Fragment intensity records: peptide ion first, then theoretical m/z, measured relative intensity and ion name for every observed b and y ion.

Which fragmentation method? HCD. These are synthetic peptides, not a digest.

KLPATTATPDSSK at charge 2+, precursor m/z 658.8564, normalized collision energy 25
147.113;1 (y1+)
234.145;1 (y2+)
242.186;21 (b2+)
321.177;6 (y3+)
339.239;1 (b3+)
410.276;1 (b4+)
436.204;1 (y4+)
454.222;1 (y9++)
511.324;1 (b5+)
533.257;8 (y5+)
538.267;100 (y11++)
585.804;1 (b12++)
594.809;23 (y12++)
612.372;1 (b6+)
634.304;6 (y6+)
683.409;2 (b7+)
705.341;5 (y7+)
784.456;3 (b8+)
806.389;7 (y8+)
907.437;11 (y9+)
978.474;5 (y10+)
996.536;4 (b10+)
1075.527;74 (y11+)
1083.568;1 (b11+)
1170.600;1 (b12+)
1188.611;6 (y12+)

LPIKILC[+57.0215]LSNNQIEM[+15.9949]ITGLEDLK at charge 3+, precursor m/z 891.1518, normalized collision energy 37
147.113;46 (y1+)
211.144;93 (b2+)
260.197;81 (y2+)
324.228;30 (b3+)
375.224;49 (y3+)
388.213;6 (y7++)
419.765;9 (b7++)
452.323;53 (b4+)
476.307;4 (b8++)
504.266;47 (y4+)
565.407;66 (b5+)
576.844;6 (b10++)
617.350;17 (y5+)
633.866;17 (b11++)
639.336;4 (y11++)
674.372;77 (y6+)
678.491;44 (b6+)
697.895;12 (b12++)
775.420;100 (y7+)
838.522;43 (b7+)
888.504;38 (y8+)
951.606;31 (b8+)
1035.539;19 (y9+)
1038.638;14 (b9+)
1152.681;11 (b10+)
1164.582;27 (y10+)
1266.724;10 (b11+)
1277.666;12 (y11+)
1394.782;5 (b12+)

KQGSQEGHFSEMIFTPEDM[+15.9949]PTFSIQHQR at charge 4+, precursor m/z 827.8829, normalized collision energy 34
175.119;45 (y1+)
303.178;31 (y2+)
341.193;6 (y5++)
426.702;27 (b8++)
440.236;27 (y3+)
500.236;16 (b9++)
543.752;18 (b10++)
557.294;31 (y9++)
568.295;34 (y4+)
608.273;90 (b11++)
630.811;10 (y10++)
658.315;10 (b6+)
673.793;68 (b12++)
681.379;18 (y5+)
715.337;19 (b7+)
730.335;43 (b13++)
768.411;66 (y6+)
801.372;33 (y13++)
803.870;20 (b14++)
851.896;12 (y14++)
852.396;28 (b8+)
854.393;17 (b15++)
915.480;55 (y7+)
925.431;10 (y15++)
999.464;19 (b9+)
1016.527;31 (y8+)
1113.580;100 (y9+)
1260.615;12 (y10+)